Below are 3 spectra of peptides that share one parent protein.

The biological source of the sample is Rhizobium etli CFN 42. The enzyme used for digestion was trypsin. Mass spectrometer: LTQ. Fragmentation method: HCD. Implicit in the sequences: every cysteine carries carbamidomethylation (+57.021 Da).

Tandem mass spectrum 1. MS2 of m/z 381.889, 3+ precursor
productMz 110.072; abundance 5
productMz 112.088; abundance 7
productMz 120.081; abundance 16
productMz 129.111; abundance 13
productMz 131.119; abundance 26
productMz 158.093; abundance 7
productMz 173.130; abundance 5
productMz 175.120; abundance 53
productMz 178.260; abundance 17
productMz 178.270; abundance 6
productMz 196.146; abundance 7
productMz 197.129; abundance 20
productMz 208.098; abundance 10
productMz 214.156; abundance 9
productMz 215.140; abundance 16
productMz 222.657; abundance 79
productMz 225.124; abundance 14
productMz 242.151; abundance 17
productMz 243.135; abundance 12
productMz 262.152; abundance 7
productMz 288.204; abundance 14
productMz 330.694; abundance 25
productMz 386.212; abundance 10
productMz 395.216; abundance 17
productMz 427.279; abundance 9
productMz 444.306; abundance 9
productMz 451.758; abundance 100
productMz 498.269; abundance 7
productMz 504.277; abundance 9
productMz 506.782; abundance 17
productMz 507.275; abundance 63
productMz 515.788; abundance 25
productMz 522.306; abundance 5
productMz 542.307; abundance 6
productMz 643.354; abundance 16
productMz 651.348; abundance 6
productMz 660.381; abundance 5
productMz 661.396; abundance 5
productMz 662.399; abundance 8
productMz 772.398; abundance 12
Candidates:
* LQLETDLRR [99%]
Peak labels: {"Imm-R-NH3": 112.088, "y1-NH3": 158.093, "y1": 175.120, "a2": 214.156, "internal LE-CO": 215.140, "y3++": 222.657, "b2-NH3": 225.124, "b2": 242.151, "internal LE": 243.135, "y5++": 330.694, "y6-H2O++": 386.212, "y6++": 395.216, "y3-NH3": 427.279, "y3": 444.306, "y7++": 451.758, "y8-H2O++": 506.782, "y8-NH3++": 507.275, "y8++": 515.788, "y4-NH3": 542.307, "y5-NH3": 643.354, "y5": 660.381, "y6-NH3": 772.398}

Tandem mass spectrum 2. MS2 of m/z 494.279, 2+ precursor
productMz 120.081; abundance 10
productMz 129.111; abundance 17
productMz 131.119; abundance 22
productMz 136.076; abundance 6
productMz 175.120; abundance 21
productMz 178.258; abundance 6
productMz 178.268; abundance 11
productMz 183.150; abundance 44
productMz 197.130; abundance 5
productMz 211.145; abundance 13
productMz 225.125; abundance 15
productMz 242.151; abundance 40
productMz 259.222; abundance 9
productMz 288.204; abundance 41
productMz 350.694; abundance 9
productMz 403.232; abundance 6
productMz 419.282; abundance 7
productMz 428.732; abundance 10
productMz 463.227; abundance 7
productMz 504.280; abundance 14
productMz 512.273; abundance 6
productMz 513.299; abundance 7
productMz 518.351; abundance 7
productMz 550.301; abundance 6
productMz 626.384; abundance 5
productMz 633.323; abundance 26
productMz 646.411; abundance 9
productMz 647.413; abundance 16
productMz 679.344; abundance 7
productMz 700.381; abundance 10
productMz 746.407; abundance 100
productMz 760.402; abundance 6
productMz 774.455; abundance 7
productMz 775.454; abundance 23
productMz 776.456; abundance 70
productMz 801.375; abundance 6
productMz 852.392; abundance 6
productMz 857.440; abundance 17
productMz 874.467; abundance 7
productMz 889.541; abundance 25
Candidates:
* LQLETDLR [99%]
Peak labels: {"y1": 175.120, "b2-NH3": 225.125, "b2": 242.151, "y2": 288.204, "y3": 403.232, "y7-H2O++": 428.732, "y4": 504.280, "y5": 633.323, "y6": 746.407, "y7-NH3": 857.440, "y7": 874.467}

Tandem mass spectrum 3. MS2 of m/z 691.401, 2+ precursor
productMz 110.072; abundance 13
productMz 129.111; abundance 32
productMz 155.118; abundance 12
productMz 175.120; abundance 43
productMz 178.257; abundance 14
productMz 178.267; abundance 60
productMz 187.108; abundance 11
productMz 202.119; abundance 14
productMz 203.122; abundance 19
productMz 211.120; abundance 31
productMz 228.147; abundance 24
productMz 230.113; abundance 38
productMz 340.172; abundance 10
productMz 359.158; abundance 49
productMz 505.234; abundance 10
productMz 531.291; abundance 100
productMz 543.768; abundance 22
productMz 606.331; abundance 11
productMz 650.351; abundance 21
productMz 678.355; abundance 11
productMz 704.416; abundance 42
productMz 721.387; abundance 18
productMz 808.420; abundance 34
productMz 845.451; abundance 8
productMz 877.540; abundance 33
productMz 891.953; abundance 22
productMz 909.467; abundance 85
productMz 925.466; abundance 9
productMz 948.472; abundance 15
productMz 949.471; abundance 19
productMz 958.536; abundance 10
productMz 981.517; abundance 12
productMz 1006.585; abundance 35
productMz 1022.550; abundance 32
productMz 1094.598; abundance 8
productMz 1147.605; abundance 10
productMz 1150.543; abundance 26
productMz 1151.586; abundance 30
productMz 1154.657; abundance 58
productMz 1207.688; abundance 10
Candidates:
* ARPVLGSNGEIIR [99%]
Peak labels: {"y1": 175.120, "b2-NH3": 211.120, "b2": 228.147, "y8": 845.451, "y9": 958.536, "b10": 981.517, "b11": 1094.598, "y11": 1154.657, "b12": 1207.688}

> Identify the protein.
Sensory box/GGDEF family protein (RHE_CH00976, Q2KBJ9).

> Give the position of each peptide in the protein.
ARPVLGSNGEIIR (499-511), LQLETDLR (707-714), LQLETDLRR (707-715).

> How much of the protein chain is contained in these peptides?
Of the 965 residues in the protein, the peptides cover 22, or 2%.